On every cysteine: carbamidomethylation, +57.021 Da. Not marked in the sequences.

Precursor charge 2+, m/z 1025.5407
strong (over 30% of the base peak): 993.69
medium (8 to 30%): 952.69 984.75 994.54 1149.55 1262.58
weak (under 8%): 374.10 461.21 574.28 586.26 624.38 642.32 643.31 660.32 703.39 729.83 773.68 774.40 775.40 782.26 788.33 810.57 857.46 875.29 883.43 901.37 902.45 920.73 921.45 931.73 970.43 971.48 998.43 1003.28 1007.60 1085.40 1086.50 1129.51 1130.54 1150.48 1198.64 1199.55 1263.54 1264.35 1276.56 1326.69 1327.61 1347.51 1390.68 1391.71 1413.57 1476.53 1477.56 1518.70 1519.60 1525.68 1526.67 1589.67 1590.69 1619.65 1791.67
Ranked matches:
* TSLETQKLDLM(+15.99)AEISNLK (high)
PTMs: oxidation on M11
Bonds covered: 11 of 17
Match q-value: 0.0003
Protein match: Liprin-beta-1 (PPFIBP1, Q86W92)
Position in protein: 163-180
Taxon: Homo sapiens
Measured neutral mass: 2049.067 Da
Order not fixed by the main ion series: T1-S2, L3-E4, T5-Q6, D9-L10, S15-L17
Peaks accounted for: y11 = 1262.58 | y10 = 1149.55 | b17^2 = 952.69 | b8 = 901.37 | y14^2 = 810.57 | y16^2 = 931.73 | y12 = 1390.68 | y5 = 574.28 | y10 iso1 = 1150.48 | y4 = 461.21 | y11 iso1 = 1263.54 | b8-H2O = 883.43 | b9-H2O = 998.43 | b6-H2O = 642.32 | b8 iso1 = 902.45 | b10 = 1129.51 | y7 = 774.40 | b13 = 1476.53 | y8 = 921.45 | b14 = 1589.67 | y12 iso1 = 1391.71 | b7 = 788.33 | b10 iso1 = 1130.54 | y6 = 703.39 | b11 = 1276.56 | b13 iso1 = 1477.56 | y7 iso1 = 775.40 | b14 iso1 = 1590.69

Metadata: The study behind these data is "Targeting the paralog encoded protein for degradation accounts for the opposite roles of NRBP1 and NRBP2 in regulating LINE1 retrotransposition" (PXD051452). Sample source (organism): Homo sapiens. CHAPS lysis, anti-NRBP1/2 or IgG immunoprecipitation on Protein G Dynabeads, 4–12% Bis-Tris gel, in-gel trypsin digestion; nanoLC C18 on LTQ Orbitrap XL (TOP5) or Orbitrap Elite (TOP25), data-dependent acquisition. Protein digestion was performed with trypsin. Fragment tolerance: 0.5 m/z.